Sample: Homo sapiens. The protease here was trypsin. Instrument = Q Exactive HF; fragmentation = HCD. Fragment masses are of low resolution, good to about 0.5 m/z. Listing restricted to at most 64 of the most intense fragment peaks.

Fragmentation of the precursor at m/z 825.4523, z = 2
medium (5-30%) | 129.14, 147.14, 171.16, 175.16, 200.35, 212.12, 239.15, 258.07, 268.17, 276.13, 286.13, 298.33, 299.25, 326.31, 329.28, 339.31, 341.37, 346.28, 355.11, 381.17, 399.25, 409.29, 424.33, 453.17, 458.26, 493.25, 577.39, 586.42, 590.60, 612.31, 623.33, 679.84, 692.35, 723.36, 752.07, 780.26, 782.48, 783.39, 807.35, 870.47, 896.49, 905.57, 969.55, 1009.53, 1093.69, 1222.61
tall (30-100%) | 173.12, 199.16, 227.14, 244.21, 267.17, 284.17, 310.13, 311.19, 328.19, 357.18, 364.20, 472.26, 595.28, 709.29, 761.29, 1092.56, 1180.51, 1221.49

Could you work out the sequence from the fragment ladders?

For precursor m/z 825.4523 and charge 2+: neutral mass 1648.890 Da.

Start at 19.018 (water plus a proton) and follow the y series from the C-terminus:
y1 147.14: +128.12 = K/Q
y2 276.13: +128.99 = E
y4 472.26: +196.13 = a gap that could be P + V
y5 586.42: +114.16 = N
y6 723.36: +136.94 = H
y7 870.47: +147.11 = F
y8 969.55: +99.08 = V
y10 1180.51: +210.96 = a gap that could be N + P
Whole peptide (MH+) minus the last y ion: 469.39 = an open gap

b-ion ladder, read starting at the N-terminus, from a single proton (1.007):
b2 227.14: +226.13 = a gap that could be E + P, or L/I + L/I
b3 328.19: +101.05 = T
b4 399.25: +71.06 = A

The complement of y 1180.51 lies 71.14 from b 399.25: A

These singly charged ions give only part of the sequence: (226.13 Da)TAA(210.96 Da)VFHN(196.13 Da)E(K/Q).

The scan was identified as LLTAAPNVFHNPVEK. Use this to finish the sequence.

226.13 Da is LL, whose residues add up to 226.168.
210.96 Da is PN, whose residues add up to 211.096.
196.13 Da is PV, whose residues add up to 196.121.
Calculated mass 1648.894 Da; observed 1648.890 Da.

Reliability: very strong, 99%
Annotation:
129.14: y1-H2O
147.14: y1
199.16: a2
227.14: b2
276.13: y2
310.13: b3-H2O
328.19: b3
357.18: y3-H2O
381.17: b4-H2O
399.25: b4
472.26: y4
586.42: y5
723.36: y6
870.47: y7
969.55: y8
1180.51: y10